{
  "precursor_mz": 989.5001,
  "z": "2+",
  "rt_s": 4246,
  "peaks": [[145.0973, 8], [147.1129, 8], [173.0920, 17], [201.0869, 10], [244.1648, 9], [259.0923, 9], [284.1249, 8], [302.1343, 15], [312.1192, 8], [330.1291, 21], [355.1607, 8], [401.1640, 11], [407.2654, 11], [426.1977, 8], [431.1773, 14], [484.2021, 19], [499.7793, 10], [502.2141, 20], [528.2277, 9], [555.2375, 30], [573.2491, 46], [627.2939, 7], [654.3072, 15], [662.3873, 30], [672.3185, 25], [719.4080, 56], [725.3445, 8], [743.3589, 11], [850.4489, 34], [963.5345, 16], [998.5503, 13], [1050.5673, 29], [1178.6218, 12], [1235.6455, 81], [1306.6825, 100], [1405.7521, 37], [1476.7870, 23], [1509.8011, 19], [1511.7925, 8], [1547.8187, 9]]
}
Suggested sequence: TAEEAAVAGQSIMGPGTFIK [confident, 99%]
Modified residues: none; Molecular formula: C86H140N22O29S; Monoisotopic mass: 1976.9877 Da; Precursor error: -1.1 ppm; Intensity explained: 89%; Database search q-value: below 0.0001; Protein: Cation/acetate symporter ActP (Pden_4211, A1B9T1); Protein positions: 259-278; Protein's organism: Paracoccus denitrificans; Residues the ladder does not order: T1-A2, P15-T17, F18-I19
Explained peaks: y1 = 147.1129, y3 = 407.2654, y6 = 662.3873, y7 = 719.4080, y8 = 850.4489, y9 = 963.5345, y10 = 1050.5673, y11 = 1178.6218, y12 = 1235.6455, y13 = 1306.6825, y14 = 1405.7521, y15 = 1476.7870, y16 = 1547.8187, b2 = 173.0920, b3 = 302.1343, b4 = 431.1773, b5 = 502.2141, b6 = 573.2491, b7 = 672.3185, b8 = 743.3589, b3-18 = 284.1249, b5-18 = 484.2021, b6-18 = 555.2375, b7-18 = 654.3072, b8-18 = 725.3445, a2 = 145.0973, internal AE = 201.0869, internal EE = 259.0923, internal AEE-18 = 312.1192, internal AEE = 330.1291, internal AEEA = 401.1640

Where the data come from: The sample was prepared from Paracoccus denitrificans SD1. Conditions of this sample: material: cells. Enzyme used for proteolysis: trypsin. Acquisition details: instrument Orbitrap Exploris 480, fragmentation HCD.